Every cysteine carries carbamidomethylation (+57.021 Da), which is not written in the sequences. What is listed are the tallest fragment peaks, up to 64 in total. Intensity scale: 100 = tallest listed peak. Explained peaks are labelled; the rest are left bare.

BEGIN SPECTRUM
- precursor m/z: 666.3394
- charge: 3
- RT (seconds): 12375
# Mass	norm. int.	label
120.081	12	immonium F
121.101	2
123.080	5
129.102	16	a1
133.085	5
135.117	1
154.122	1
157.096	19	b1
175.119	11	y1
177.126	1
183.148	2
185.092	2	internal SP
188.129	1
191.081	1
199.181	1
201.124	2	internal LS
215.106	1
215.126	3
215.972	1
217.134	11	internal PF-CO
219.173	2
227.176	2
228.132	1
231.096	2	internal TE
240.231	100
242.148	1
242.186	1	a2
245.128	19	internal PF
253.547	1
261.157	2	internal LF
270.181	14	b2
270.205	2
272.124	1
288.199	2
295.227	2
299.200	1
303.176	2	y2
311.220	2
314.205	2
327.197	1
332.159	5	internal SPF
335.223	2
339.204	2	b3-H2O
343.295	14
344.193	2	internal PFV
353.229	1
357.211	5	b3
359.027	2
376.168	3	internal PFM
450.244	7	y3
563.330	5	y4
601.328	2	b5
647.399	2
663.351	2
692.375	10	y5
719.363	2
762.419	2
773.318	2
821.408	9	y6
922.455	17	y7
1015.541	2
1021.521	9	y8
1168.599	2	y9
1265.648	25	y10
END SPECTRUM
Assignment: (carb)-LLSPFMPFVTEELFQR 0.99
Mods: carbamylation on the N-terminus; Precursor mass error: -8.2 ppm; Protein: Valine--tRNA ligase (VARS1, P26640); Protein positions: 1059-1074; Stretches of unproven order: P4-F5

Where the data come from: Sample organism: Homo sapiens. Recorded for this sample: run type: fraction series; strain: HEK293; material: cells; dose: 1 mg peptide; fraction: 01. Peptides were produced with trypsin as the protease. Acquired with HCD fragmentation.